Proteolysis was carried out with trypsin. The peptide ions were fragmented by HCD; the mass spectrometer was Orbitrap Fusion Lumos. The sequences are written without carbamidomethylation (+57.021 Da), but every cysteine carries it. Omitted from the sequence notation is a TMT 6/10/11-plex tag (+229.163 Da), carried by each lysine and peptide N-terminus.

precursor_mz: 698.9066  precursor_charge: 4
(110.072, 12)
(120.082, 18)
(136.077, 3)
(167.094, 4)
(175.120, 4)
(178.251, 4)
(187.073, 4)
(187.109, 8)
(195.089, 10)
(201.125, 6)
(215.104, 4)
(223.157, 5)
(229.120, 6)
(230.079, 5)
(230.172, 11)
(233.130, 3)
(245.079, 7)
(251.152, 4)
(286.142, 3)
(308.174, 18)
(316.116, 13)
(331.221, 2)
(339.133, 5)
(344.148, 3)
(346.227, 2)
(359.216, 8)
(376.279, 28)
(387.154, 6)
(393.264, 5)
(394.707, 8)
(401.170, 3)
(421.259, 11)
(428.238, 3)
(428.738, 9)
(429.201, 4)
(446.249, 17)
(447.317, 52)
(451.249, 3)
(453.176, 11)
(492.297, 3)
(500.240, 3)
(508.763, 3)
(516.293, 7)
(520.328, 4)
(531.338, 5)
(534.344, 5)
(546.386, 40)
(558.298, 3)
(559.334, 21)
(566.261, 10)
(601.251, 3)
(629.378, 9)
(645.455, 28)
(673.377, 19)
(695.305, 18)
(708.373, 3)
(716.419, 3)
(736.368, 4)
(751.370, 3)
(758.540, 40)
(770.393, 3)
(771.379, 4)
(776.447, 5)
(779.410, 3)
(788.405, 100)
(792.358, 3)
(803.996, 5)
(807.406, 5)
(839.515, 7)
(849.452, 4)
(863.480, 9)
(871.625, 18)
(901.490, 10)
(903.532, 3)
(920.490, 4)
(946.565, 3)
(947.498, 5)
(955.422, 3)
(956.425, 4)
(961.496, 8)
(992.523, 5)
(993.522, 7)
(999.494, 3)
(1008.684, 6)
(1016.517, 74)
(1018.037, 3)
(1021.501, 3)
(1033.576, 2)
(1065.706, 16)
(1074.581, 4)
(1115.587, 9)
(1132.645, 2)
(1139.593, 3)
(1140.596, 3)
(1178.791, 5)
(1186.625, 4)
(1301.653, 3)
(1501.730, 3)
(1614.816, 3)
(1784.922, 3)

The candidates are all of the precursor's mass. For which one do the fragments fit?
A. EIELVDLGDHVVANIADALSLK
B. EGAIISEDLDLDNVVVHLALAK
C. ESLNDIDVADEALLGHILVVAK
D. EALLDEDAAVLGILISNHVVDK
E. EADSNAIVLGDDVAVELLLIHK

Which one? C, ESLNDIDVADEALLGHILVVAK.

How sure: 99%
Annotation: b5 (788.405), b7 (1016.517), y2 (447.317), y3 (546.386), y5 (758.540), y1 (376.279), y4 (645.455), b3 (559.334), b4 (673.377), y6 (871.625), internal LGH (308.174), b2 (446.249), y8 (1065.706), internal ADE (316.116), imm H (110.072), intact tag (230.172), internal LLGH (421.259), b6 (901.490), internal GH (195.089), b8 (1115.587), b1 (359.216), internal DV-CO (187.109), b16++ (961.496), internal DE (245.079), y14++ (839.515), internal SL (201.125), internal DI (229.120), y7 (1008.684), internal ADEA (387.154), internal HI-CO (223.157), y9 (1178.791), internal ND (230.079), y13++ (803.996), a3 (531.338), internal GH-CO (167.094), internal HI (251.152), b9 (1186.625), b18++ (1074.581), internal DEAL (429.201), internal DV (215.104), b5-NH3 (771.379), internal AD (187.073), internal DVA (286.142), b17++ (1018.037), y16++ (946.565), b15 (1784.922), internal DID (344.148), b2-H2O (428.238), b7-NH3 (999.494), b12 (1501.730), b10 (1301.653), b13 (1614.816), internal DVAD (401.170), b5-H2O (770.393), a1 (331.221)